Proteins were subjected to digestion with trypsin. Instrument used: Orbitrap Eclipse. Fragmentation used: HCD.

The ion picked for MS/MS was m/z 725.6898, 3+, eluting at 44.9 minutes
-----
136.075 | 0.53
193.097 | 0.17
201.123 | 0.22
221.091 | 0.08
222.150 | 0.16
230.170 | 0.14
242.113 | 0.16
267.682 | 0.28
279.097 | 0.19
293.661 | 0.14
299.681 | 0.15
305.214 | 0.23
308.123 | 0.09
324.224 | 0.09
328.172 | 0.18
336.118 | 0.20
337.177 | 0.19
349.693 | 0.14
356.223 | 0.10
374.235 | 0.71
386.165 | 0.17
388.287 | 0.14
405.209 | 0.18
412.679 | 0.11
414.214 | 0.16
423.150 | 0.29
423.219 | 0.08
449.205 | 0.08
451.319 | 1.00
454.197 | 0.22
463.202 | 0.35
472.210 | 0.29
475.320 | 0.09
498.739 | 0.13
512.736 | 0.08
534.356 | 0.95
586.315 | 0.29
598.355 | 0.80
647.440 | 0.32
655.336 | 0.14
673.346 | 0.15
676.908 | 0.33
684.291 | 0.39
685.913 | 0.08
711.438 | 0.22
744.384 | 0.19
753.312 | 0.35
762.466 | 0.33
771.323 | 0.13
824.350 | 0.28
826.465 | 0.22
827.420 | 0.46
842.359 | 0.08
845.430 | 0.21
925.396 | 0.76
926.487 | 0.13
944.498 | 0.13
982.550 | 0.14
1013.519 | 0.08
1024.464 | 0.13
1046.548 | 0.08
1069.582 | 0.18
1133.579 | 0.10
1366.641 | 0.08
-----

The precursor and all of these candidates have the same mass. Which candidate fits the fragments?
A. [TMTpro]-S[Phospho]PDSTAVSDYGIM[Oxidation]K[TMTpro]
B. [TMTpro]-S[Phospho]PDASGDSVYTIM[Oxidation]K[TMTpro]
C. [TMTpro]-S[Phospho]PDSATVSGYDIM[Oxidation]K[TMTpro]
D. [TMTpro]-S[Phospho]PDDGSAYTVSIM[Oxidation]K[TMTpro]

C, [TMTpro]-S[Phospho]PDSATVSGYDIM[Oxidation]K[TMTpro]. A count of matched b and y ions gives 10 for A, 8 for B, 12 for C and 7 for D.

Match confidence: confident, 99%
Matched peaks:
451.319 → y1
598.355 → y2
299.681 → y2^2+
711.438 → y3
356.223 → y3^2+
826.465 → y4
1046.548 → y6
1133.579 → y7
472.210 → b1
684.291 → b3
771.323 → b4
842.359 → b5
534.356 → y2-CH4SO
267.682 → y2-CH4SO^2+
647.440 → y3-CH4SO
324.224 → y3-CH4SO^2+
762.466 → y4-CH4SO
982.550 → y6-CH4SO
1069.582 → y7-CH4SO
586.315 → b3-H3PO4
673.346 → b4-H3PO4
753.312 → b4-H2O
744.384 → b5-H3PO4
824.350 → b5-H2O
845.430 → b6-H3PO4
925.396 → b6-H2O
944.498 → b7-H3PO4
1024.464 → b7-H2O
1366.641 → b11-H3PO4
193.097 → internal GY-CO
201.123 → internal TV
221.091 → internal GY
279.097 → internal YD
308.123 → internal SGY
336.118 → internal GYD
423.150 → internal SGYD
449.205 → internal GYDI
136.075 → imm Y
305.214 → whole tag